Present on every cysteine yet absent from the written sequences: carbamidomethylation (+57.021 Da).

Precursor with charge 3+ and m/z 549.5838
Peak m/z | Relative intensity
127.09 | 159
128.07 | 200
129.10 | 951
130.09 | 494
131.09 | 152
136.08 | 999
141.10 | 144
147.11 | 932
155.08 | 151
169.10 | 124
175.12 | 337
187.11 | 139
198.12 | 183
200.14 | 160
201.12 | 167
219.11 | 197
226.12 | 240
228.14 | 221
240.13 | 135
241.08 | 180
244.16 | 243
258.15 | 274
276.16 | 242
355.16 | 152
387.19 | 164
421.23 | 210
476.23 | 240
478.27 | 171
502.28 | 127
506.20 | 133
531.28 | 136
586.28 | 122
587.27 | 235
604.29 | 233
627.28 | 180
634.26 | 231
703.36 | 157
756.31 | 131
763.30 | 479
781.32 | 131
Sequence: EEQHQEYVQAEEK - high
Chemical formula: C69H103N19O28 | Mass error: +4.6 ppm | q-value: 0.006 | Protein: SnoaL-like domain-containing protein (CELE_Y48E1C.4, Q8I0Z3) | Position in protein: 204-216 | Organism: Caenorhabditis elegans
Fragment matches: y1-H2O+ (129.10), y1-NH3+ (130.09), immonium Y (136.08), y1+ (147.11), internal-VQ-CO (200.14), internal-VQ (228.14), b2-H2O+ (241.08), y2-H2O+ (258.15), y2+ (276.16), y3-H2O+ (387.19), y4+ (476.23), b4-H2O+ (506.20), y5-H2O+ (586.28), y5-NH3+ (587.27), y5+ (604.29), b5-H2O+ (634.26), y6+ (703.36), b6-H2O+ (763.30), b6+ (781.32)

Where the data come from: Species in the dataset: Caenorhabditis elegans and Homo sapiens. enzyme=trypsin. Peptides were fragmented with HCD and the spectra were recorded on Q Exactive HF.